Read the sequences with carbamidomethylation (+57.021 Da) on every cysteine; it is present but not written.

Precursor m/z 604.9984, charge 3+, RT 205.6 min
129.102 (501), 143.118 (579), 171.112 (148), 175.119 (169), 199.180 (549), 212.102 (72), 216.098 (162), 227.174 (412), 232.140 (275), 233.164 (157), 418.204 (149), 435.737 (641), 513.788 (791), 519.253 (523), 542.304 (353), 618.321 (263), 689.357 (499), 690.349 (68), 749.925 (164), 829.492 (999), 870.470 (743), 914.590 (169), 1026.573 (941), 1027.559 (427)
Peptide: AVGGAGLVISEAVAVTADGR
P(correct): 0.90
Monoisotopic mass: 1811.9741 Da | Mass error: -0.4 ppm | Protein match: Xenobiotic reductase (PP_1478, Q88MU0) | Location: 46-65 | Organism: Pseudomonas putida | Precursor neutral mass: 1811.973 Da
Labelled peaks: a2 (143.12), b2 (171.11), y1 (175.12), y2 (232.14), y4 (418.20), y5 (519.25), y6 (618.32), y7 (689.36)

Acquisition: Taxon: Pseudomonas putida KT2440. Sample conditions: strain: PaW85 (KT2440 isogenic); material: whole cells; genotype: truA deletion; medium: M9 glucose + casamino acids; time: mid-log phase. Proteins were subjected to digestion with trypsin. The instrument was LTQ Orbitrap XL.